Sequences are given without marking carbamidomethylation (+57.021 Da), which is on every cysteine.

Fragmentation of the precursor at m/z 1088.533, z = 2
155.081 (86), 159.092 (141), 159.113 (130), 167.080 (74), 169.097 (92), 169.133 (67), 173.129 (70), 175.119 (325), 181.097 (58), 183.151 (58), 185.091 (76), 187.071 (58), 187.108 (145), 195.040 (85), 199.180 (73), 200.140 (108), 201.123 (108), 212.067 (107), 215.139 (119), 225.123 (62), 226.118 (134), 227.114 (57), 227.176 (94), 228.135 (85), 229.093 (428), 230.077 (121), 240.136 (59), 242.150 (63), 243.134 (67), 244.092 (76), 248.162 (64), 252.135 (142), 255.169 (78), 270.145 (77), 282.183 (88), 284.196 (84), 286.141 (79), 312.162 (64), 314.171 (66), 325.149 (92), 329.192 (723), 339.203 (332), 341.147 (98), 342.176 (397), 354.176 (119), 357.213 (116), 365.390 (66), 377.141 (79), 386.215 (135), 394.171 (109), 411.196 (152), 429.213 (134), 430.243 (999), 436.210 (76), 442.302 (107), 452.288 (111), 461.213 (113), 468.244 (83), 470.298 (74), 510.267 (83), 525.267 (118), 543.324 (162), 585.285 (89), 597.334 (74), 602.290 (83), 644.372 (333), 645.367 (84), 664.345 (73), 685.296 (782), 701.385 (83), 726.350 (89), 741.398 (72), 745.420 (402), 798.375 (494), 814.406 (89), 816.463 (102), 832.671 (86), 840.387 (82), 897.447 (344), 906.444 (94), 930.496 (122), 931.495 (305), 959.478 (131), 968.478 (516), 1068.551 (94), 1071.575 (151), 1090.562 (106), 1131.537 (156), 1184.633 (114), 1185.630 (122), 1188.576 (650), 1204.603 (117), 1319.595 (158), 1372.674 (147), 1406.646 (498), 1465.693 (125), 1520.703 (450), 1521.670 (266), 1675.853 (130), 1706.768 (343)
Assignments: Imm-W at 159.092 | a2 at 159.113 | b2-18 at 169.097 | b2 at 187.108 | y2 at 248.162 | b3-18 at 282.183 | int. LGL at 284.196 | b4-18 at 339.203 | b4 at 357.213 | a5 at 442.302 | b5-18 at 452.288 | y4 at 468.244 | b5 at 470.298 | y5 at 525.267 | y6 at 685.296 | y7 at 798.375 | y8 at 897.447 | y9 at 968.478 | y10 at 1131.537 | y11 at 1188.576 | y12 at 1319.595 | y13 at 1406.646 | y14 at 1520.703 | y15 at 1706.768
Call: SVLGLWNSMGYAVICGGYTK 0.99
Modifications: only the fixed ones | Calculated monoisotopic mass: 2175.0493 Da | Bond coverage: 15 of 19 | Precursor neutral mass: 2175.051 Da

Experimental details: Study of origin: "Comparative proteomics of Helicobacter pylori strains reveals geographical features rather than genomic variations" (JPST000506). Conditions of this sample: organism: Helicobacter pylori. Enzyme: trypsin.